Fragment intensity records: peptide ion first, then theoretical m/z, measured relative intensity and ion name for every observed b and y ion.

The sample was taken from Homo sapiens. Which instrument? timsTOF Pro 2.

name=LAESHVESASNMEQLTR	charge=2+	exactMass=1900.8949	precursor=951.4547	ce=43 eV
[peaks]
1) MZ=1136.536|INT=100 <y_10>
2) MZ=637.330|INT=93 <b_6>
3) MZ=1265.579|INT=89 <y_11>
4) MZ=538.262|INT=86 <b_5>
5) MZ=517.309|INT=70 <y_4>
6) MZ=646.352|INT=68 <y_5>
7) MZ=1364.647|INT=66 <y_12>
8) MZ=1049.504|INT=63 <y_9>
9) MZ=924.442|INT=42 <b_9>
10) MZ=978.467|INT=39 <y_8>

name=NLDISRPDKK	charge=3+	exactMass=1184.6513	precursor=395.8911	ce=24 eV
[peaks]
1) MZ=536.311|INT=100 <y_9++>
2) MZ=365.714|INT=91 <y_6++>
3) MZ=422.256|INT=89 <y_7++>
4) MZ=390.235|INT=85 <y_3>
5) MZ=479.769|INT=83 <y_8++>
6) MZ=487.287|INT=74 <y_4>
7) MZ=958.532|INT=65 <y_8>
8) MZ=730.421|INT=57 <y_6>
9) MZ=643.389|INT=49 <y_5>
10) MZ=843.505|INT=29 <y_7>
11) MZ=343.161|INT=7 <b_3>
12) MZ=796.431|INT=7 <b_7>

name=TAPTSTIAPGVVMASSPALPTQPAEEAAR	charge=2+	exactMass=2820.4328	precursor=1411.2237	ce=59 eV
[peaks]
1) MZ=672.356|INT=100 <b_7>
2) MZ=743.368|INT=89 <y_7>
3) MZ=559.272|INT=83 <b_6>
4) MZ=575.278|INT=63 <y_5>
5) MZ=1095.604|INT=58 <b_12>
6) MZ=743.393|INT=57 <b_8>
7) MZ=996.536|INT=57 <b_11>
8) MZ=1384.714|INT=53 <b_15>
9) MZ=1069.527|INT=24 <y_10>
10) MZ=1595.802|INT=21 <y_16>
11) MZ=1350.701|INT=9 <y_13>

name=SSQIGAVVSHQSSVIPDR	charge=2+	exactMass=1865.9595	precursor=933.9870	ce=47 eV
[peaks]
1) MZ=387.199|INT=100 <y_3>
2) MZ=1038.533|INT=93 <y_9>
3) MZ=773.415|INT=92 <y_7>
4) MZ=901.474|INT=79 <y_8>
5) MZ=500.283|INT=75 <y_4>
6) MZ=303.130|INT=68 <b_3>
7) MZ=643.341|INT=68 <b_7>
8) MZ=742.409|INT=67 <b_8>
9) MZ=1094.559|INT=58 <b_11>
10) MZ=416.214|INT=56 <b_4>
11) MZ=1480.775|INT=49 <b_15>
12) MZ=1125.565|INT=46 <y_10>
13) MZ=1224.633|INT=46 <y_11>
14) MZ=544.273|INT=45 <b_6>
15) MZ=966.500|INT=44 <b_10>
16) MZ=686.383|INT=43 <y_6>
17) MZ=599.351|INT=40 <y_5>
18) MZ=1323.702|INT=30 <y_12>
19) MZ=1394.739|INT=28 <y_13>
20) MZ=473.235|INT=17 <b_5>
21) MZ=829.441|INT=16 <b_9>

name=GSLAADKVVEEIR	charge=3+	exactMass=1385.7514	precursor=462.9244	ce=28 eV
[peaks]
1) MZ=744.425|INT=100 <y_6>
2) MZ=621.856|INT=75 <y_11++>
3) MZ=546.288|INT=60 <y_4>
4) MZ=645.357|INT=55 <y_5>
5) MZ=565.314|INT=36 <y_10++>
6) MZ=371.708|INT=28 <b_8++>
7) MZ=494.277|INT=28 <y_8++>
8) MZ=529.796|INT=25 <y_9++>
9) MZ=288.203|INT=22 <y_2>
10) MZ=987.547|INT=22 <y_8>
11) MZ=417.246|INT=20 <y_3>
12) MZ=400.219|INT=19 <b_5>
13) MZ=436.764|INT=19 <y_7++>
14) MZ=872.520|INT=19 <y_7>
15) MZ=258.145|INT=18 <b_3>
16) MZ=1058.584|INT=17 <y_9>
17) MZ=643.341|INT=11 <b_7>
18) MZ=742.409|INT=11 <b_8>
19) MZ=1129.621|INT=2 <y_10>

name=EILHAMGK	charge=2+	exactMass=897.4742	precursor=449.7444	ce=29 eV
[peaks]
1) MZ=543.271|INT=100 <y_5>
2) MZ=493.277|INT=66 <b_4>
3) MZ=406.212|INT=58 <y_4>
4) MZ=335.175|INT=57 <y_3>
5) MZ=564.314|INT=36 <b_5>
6) MZ=752.376|INT=22 <b_7>
7) MZ=656.355|INT=20 <y_6>
8) MZ=769.439|INT=14 <y_7>

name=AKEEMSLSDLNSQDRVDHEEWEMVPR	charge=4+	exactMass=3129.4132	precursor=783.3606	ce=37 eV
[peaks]
1) MZ=1075.488|INT=100 <y_8>
2) MZ=409.205|INT=94 <y_6++>
3) MZ=774.846|INT=82 <b_14++>
4) MZ=371.240|INT=74 <y_3>
5) MZ=1013.955|INT=73 <y_16++>
6) MZ=1171.527|INT=72 <y_19++>
7) MZ=653.303|INT=65 <b_12++>
8) MZ=664.290|INT=61 <y_10++>
9) MZ=849.389|INT=58 <y_13++>
10) MZ=606.777|INT=57 <y_9++>
11) MZ=502.281|INT=57 <y_4>
12) MZ=329.182|INT=56 <b_3>
13) MZ=913.418|INT=56 <y_14++>
14) MZ=631.323|INT=54 <y_5>
15) MZ=956.934|INT=54 <y_15++>
16) MZ=959.944|INT=53 <b_17++>
17) MZ=1337.105|INT=52 <y_22++>
18) MZ=676.297|INT=51 <b_6>
19) MZ=1070.497|INT=48 <y_17++>
20) MZ=789.381|INT=45 <b_7>
21) MZ=876.413|INT=43 <b_8>
22) MZ=946.445|INT=43 <y_7>
23) MZ=1128.011|INT=43 <y_18++>
24) MZ=991.440|INT=40 <b_9>
25) MZ=1228.069|INT=39 <y_20++>
26) MZ=458.225|INT=36 <b_4>
27) MZ=902.431|INT=33 <b_16++>
28) MZ=395.194|INT=31 <b_7++>
29) MZ=817.403|INT=29 <y_6>
30) MZ=589.265|INT=28 <b_5>
31) MZ=1271.585|INT=12 <y_21++>

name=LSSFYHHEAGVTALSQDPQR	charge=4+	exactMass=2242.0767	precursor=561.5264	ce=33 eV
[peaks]
1) MZ=665.315|INT=100 <b_12++>
2) MZ=400.230|INT=62 <y_3>
3) MZ=200.619|INT=61 <y_3++>
4) MZ=700.833|INT=54 <b_13++>
5) MZ=730.348|INT=53 <y_6>
6) MZ=515.257|INT=42 <y_4>
7) MZ=643.316|INT=39 <y_5>
8) MZ=1129.506|INT=35 <b_10>
9) MZ=614.791|INT=30 <b_11++>
10) MZ=565.257|INT=28 <b_10++>
11) MZ=303.178|INT=28 <y_2>
12) MZ=735.346|INT=22 <b_6>
13) MZ=914.469|INT=22 <y_8>
14) MZ=598.287|INT=21 <b_5>
15) MZ=1001.448|INT=20 <b_8>
16) MZ=872.405|INT=14 <b_7>
17) MZ=843.432|INT=8 <y_7>
18) MZ=1228.575|INT=7 <b_11>
19) MZ=1072.485|INT=4 <b_9>

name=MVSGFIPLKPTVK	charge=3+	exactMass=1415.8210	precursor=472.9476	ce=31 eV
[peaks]
1) MZ=444.282|INT=100 <y_4>
2) MZ=782.513|INT=77 <y_7>
3) MZ=246.181|INT=63 <y_2>
4) MZ=550.347|INT=62 <y_10++>
5) MZ=522.238|INT=56 <b_5>
6) MZ=347.229|INT=50 <y_3>
7) MZ=448.302|INT=50 <y_8++>
8) MZ=593.863|INT=50 <y_11++>
9) MZ=572.377|INT=34 <y_5>
10) MZ=391.760|INT=33 <y_7++>
11) MZ=1099.687|INT=33 <y_10>
12) MZ=375.170|INT=31 <b_4>
13) MZ=1186.719|INT=31 <y_11>
14) MZ=895.598|INT=23 <y_8>
15) MZ=685.461|INT=12 <y_6>